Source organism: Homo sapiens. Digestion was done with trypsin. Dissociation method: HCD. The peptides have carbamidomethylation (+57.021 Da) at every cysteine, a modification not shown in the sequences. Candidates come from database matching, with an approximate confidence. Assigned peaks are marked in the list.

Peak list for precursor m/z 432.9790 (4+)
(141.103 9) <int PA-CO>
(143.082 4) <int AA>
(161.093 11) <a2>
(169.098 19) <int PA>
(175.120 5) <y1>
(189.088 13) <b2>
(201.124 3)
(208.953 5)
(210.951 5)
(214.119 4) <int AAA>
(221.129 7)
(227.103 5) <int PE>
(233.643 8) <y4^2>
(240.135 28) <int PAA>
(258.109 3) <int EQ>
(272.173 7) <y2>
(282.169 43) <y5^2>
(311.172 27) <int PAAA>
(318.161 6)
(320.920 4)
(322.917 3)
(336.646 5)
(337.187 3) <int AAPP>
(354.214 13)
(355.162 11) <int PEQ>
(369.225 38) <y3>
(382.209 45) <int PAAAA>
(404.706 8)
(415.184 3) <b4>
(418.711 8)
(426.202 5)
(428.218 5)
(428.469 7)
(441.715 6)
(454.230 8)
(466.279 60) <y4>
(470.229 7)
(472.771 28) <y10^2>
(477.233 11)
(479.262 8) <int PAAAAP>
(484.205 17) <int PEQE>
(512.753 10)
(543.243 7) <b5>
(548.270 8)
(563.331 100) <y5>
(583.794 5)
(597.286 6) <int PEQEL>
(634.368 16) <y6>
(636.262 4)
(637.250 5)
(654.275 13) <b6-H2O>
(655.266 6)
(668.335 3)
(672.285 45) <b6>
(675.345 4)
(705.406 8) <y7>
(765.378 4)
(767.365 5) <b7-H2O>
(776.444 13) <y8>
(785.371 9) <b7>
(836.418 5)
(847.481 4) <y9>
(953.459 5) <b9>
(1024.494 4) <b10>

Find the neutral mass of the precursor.
It comes to 1727.887 Da, via (m/z − 1.00728) × 4.

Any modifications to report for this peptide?
No, none.

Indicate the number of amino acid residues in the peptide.
Length: 17 residues.

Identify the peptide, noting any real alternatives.
TSPEQELPAAAAPPPPR, probability 99%

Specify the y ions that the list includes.
y1, y2, y3, y4, y5, y6, y7, y8, y9 and y10.

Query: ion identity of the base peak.
You are looking at y5 at m/z 563.331, which corresponds to the last 5 residues (PPPPR), charge 1+.

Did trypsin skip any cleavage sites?
Missed cleavages: none.